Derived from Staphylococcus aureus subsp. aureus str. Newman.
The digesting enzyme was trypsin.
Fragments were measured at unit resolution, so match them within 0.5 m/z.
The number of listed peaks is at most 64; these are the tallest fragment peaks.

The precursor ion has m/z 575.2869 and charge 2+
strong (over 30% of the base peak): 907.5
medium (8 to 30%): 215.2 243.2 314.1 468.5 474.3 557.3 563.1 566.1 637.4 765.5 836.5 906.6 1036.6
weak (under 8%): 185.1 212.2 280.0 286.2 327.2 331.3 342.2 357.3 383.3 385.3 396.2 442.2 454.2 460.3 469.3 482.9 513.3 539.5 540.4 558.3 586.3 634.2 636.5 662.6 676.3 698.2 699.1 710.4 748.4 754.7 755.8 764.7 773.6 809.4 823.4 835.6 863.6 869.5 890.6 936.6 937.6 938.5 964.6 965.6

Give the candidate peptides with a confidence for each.
IEAAQYFDGK[Label:13C(6)15N(2)]
Conf.: confident

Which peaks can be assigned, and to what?
y2 = 212.2; a2 = 215.2; b2 = 243.2; b3 = 314.1; y3 = 327.2; b4 = 385.3; y4 = 474.3; b5 = 513.3; p-H2O^2+ = 566.1; y5 = 637.4; b6 = 676.3; y6-NH3 = 748.4; y6 = 765.5; b7 = 823.4; y7 = 836.5; y8-NH3 = 890.6; y8 = 907.5; b8 = 938.5; y9 = 1036.6

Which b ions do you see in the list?
b2, b3, b4, b5, b6, b7 and b8.

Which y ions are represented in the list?
y2, y3, y4, y5, y6, y7, y8 and y9.